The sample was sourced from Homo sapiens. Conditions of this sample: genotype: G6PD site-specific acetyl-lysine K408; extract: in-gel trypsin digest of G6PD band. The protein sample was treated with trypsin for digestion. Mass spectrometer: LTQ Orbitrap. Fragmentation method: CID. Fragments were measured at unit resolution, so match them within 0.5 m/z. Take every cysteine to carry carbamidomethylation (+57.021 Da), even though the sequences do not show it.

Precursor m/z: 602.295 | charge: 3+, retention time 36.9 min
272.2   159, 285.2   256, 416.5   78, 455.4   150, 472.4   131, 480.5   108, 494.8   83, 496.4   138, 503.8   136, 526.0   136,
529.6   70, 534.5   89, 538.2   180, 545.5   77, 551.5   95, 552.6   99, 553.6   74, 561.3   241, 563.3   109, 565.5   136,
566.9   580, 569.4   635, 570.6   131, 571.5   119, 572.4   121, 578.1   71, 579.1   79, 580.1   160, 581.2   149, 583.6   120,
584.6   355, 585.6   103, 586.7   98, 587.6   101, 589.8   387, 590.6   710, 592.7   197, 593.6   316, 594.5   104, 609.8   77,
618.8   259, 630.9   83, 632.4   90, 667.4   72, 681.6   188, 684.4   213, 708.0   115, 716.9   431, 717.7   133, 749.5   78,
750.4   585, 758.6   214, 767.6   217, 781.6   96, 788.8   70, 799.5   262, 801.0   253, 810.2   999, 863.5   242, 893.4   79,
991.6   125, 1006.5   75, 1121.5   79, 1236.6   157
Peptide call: GEGEATKGYLDDPTVPR 0.99
Matched intensity: 53%
Termini: one end was not made by the enzyme
Order not shown by the fragments: T14-V15, P16-R17
Peak identities:
- y15 2+, 810.2
- y5, 569.4
- y10 2+, 566.9
- y13 2+, 716.9
- y7, 799.5
- b12 2+, 618.8
- y5 2+, 285.2
- y15-H2O 2+, 801.0
- b11 2+, 561.3
- b15 2+, 767.6
- b15-H2O 2+, 758.6
- y6, 684.4
- y12 2+, 681.6
- y9 2+, 538.2
- y2, 272.2
- b12, 1236.6
- b10 2+, 503.8
- y4, 472.4
- y5 13C, 570.6
- y16 3+, 583.6
- y13-H2O 2+, 708.0
- y14 2+, 781.6
- b10-H2O 2+, 494.8
- y11 2+, 630.9
- b11, 1121.5
- b9, 893.4
- b12-H2O 2+, 609.8
- b10, 1006.5